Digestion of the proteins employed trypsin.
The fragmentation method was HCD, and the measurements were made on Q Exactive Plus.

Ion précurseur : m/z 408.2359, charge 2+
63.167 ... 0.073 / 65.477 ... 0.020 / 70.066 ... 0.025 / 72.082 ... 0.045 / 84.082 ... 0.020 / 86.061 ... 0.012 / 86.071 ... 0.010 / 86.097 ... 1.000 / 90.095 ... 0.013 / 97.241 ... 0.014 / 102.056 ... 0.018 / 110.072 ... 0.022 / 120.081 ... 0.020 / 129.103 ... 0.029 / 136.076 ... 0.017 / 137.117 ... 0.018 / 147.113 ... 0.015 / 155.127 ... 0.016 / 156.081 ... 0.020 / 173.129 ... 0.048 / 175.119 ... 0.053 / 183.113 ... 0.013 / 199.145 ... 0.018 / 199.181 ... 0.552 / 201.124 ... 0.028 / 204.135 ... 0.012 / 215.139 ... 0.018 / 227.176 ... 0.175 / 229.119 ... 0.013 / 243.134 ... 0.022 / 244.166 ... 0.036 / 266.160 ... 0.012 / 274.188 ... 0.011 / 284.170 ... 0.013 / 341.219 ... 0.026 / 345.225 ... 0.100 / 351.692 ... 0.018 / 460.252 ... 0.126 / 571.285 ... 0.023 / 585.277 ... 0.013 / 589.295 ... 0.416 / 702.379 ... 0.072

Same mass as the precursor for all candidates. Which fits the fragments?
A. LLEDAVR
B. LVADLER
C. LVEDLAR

Answer: A, LLEDAVR. b and y ions matched to peaks: 8 for A, 3 for B and 3 for C.

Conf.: high
Fragment ions:
m/z 72.08: immonium V
m/z 86.10: immonium L/I
m/z 102.06: immonium E
m/z 175.12: y1
m/z 199.18: a2
m/z 215.14: internal LE-CO
m/z 227.18: b2
m/z 243.13: internal LE
m/z 274.19: y2
m/z 345.23: y3
m/z 351.69: y6++
m/z 460.25: y4
m/z 571.29: y5-H2O
m/z 589.30: y5
m/z 702.38: y6